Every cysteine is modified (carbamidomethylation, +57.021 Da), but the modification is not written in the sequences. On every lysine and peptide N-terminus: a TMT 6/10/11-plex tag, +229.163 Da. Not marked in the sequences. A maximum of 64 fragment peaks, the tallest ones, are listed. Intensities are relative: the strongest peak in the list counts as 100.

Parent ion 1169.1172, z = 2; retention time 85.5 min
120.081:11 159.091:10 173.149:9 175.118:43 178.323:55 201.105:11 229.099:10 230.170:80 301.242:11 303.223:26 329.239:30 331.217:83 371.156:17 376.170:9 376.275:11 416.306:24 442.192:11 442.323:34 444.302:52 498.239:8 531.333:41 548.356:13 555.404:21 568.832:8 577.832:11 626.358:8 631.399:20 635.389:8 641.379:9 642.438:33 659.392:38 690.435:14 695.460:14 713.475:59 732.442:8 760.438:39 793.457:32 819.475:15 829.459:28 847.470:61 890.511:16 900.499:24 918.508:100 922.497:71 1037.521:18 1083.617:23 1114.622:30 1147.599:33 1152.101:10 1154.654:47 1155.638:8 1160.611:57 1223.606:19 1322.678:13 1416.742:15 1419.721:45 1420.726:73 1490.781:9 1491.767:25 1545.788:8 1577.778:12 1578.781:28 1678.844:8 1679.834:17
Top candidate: TISQTSAPVWDESASFLIR
Est. probability: 99%
PTMs: only the fixed ones; Theoretical neutral mass: 2336.2215 Da; Error: -0.7 ppm; Backbone bonds with an ion: 15 of 18; Protein's organism: Homo sapiens; Observed mass: 2336.220 Da; Residues the ladder does not order: S13-A14, F16-I18
Assigned peaks:
120.081 11 imm F
159.091 10 imm W
173.149 9 unassigned
175.118 43 y1
178.323 55 unassigned
201.105 11 unassigned
229.099 10 unassigned
230.170 80 intact tag
301.242 11 unassigned
303.223 26 a1
329.239 30 unassigned
331.217 83 b1
371.156 17 unassigned
376.170 9 unassigned
376.275 11 unassigned
416.306 24 a2
442.192 11 unassigned
442.323 34 unassigned
444.302 52 b2
498.239 8 unassigned
531.333 41 b3
548.356 13 y4
555.404 21 unassigned
568.832 8 unassigned
577.832 11 unassigned
626.358 8 unassigned
631.399 20 a4
635.389 8 y5
641.379 9 b4-H2O
642.438 33 unassigned
659.392 38 b4
690.435 14 unassigned
695.460 14 unassigned
713.475 59 unassigned
732.442 8 a5
760.438 39 b5
793.457 32 y7
819.475 15 a6
829.459 28 b6-H2O
847.470 61 b6
890.511 16 a7
900.499 24 b7-H2O
918.508 100 b7
922.497 71 y8
1037.521 18 y9
1083.617 23 unassigned
1114.622 30 b9
1147.599 33 unassigned
1152.101 10 unassigned
1154.654 47 unassigned
1155.638 8 unassigned
1160.611 57 parent-NH3²⁺
1223.606 19 y10
1322.678 13 y11
1416.742 15 unassigned
1419.721 45 y12
1420.726 73 y12 iso1
1490.781 9 y13
1491.767 25 unassigned
1545.788 8 unassigned
1577.778 12 y14
1578.781 28 unassigned
1678.844 8 y15
1679.834 17 unassigned

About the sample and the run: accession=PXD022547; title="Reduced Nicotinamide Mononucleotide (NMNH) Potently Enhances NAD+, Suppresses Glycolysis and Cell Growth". Source species: Homo sapiens. Experimental condition: material: cultured cells. Proteolysis was carried out with trypsin. Tandem mass spectra were obtained on Orbitrap Fusion Lumos by means of HCD fragmentation.